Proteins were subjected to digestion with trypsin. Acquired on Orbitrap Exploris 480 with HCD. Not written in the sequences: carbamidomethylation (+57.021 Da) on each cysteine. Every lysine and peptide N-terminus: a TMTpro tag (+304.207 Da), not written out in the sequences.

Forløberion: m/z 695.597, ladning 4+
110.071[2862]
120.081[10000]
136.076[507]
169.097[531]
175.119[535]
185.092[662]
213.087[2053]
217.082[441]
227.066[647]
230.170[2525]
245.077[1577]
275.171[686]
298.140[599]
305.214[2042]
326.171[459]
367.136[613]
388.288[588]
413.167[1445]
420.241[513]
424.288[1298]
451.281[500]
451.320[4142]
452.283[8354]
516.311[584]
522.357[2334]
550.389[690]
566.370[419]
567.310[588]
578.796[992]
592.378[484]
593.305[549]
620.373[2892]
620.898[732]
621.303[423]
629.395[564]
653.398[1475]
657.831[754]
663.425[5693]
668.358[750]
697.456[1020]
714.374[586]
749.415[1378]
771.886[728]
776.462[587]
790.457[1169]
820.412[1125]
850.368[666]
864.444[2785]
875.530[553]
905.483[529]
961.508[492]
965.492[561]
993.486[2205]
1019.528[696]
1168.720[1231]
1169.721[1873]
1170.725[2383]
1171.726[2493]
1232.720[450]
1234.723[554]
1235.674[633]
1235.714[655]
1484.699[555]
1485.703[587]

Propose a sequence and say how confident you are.
FPAEDEFPDLSAHNN[Deamidated]HMAK
Conf.: 95%
Competing matches: FPAEDEFPDLSAHN[Deamidated]NHMAK, probability 5%
The peaks do not settle the modification site.

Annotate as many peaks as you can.
ion	m/z
y1	451.320
y2	522.357
y3	653.398
y4	790.457
y5	905.483
y6	1019.528
y7(2+)	578.796
y9(2+)	657.831
y10(2+)	714.374
y11(2+)	771.886
y12(2+)	820.412
b1	452.283
b3	620.373
b4	749.415
b5	864.444
b6	993.486
a1	424.288
a3	592.378
a6	965.492
internal-PA	169.097
internal-PD-28	185.092
internal-PD	213.087
internal-ED-28	217.082
internal-ED-18	227.066
internal-ED	245.077
internal-PAE	298.140
internal-PDL	326.171
internal-HNN[Deamidated]	367.136
internal-PAED	413.167
internal-PDLSAH	621.303
immonium H	110.071
immonium F	120.081
intact tag	305.214

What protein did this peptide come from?
Creatine kinase B-type (CKB, P12277), residues 14 to 32.

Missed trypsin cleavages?
No, none.